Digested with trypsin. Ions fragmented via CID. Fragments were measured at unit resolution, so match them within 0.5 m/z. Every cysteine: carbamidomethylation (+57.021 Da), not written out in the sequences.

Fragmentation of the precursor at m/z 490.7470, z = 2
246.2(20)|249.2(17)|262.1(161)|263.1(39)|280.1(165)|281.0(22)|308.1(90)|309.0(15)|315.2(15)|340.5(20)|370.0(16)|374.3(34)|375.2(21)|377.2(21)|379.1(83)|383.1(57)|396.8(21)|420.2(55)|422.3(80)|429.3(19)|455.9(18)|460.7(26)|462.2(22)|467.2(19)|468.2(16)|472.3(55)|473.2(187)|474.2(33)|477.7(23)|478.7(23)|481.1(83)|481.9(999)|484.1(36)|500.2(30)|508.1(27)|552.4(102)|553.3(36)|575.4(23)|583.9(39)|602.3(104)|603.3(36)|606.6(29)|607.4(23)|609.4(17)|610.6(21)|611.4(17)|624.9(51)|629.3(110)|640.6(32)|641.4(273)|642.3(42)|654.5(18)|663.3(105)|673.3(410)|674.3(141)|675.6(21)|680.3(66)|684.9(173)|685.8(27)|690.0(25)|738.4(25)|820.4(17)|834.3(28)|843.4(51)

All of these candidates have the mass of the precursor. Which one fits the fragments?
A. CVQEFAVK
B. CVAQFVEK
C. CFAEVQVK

Which one? C, CFAEVQVK. The b and y ions that match come to 3 for A, 5 for B and 11 for C.

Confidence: confident
Peak labels: [(374.3, "y3 +QVK"), (473.2, "y4 +V"), (602.3, "y5 +E"), (673.3, "y6 +A"), (308.1, "b2 +CF"), (379.1, "b3 +A"), (508.1, "b4 +E"), (834.3, "b7 +VQV"), (280.1, "a2"), (481.9, "parent-H2O^2"), (474.2, "y4+i"), (603.3, "y5+i"), (674.3, "y6+i")]